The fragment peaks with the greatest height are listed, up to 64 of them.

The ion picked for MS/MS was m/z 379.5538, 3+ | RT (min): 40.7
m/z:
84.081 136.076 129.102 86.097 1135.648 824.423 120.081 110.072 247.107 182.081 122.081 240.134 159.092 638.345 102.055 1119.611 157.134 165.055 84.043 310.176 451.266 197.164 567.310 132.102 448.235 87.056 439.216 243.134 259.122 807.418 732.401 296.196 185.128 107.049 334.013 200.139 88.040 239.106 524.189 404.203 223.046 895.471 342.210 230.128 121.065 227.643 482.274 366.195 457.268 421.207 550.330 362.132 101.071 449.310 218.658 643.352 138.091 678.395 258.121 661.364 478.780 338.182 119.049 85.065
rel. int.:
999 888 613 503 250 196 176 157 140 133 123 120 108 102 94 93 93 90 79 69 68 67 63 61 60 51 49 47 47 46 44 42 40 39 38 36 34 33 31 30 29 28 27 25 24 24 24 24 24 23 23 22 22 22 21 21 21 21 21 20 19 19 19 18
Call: KLAWAKEKY
Certainty: very high, 99%
Mods: none | Calculated monoisotopic mass: 1135.6390 Da | Precursor error: +0.5 ppm | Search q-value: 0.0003 | From protein: Hydroxyacylglutathione hydrolase, mitochondrial (HAGH, Q16775) | Protein positions: 244-252 | Species: Homo sapiens
Fragment assignments: 84.081: imm K-NH3; 136.076: imm Y; 86.097: imm L/I; 824.423: y6+; 182.081: y1+; 159.092: imm W; 638.345: y5+; 102.055: imm E; 84.043: imm E-H2O; 310.176: y2+; 567.310: y4+; 448.235: y7++; 439.216: y3+; 296.196: b3-NH3+; 404.203: y6-NH3++; 895.471: y7+; 482.274: b4-NH3+; 421.207: y3-H2O+

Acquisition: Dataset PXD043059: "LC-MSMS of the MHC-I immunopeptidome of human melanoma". Taxon: Homo sapiens. The sample: extract: MHC class I immunoprecipitated peptides. No digest: the peptides were measured without adding a protease. Spectra from orbitrap.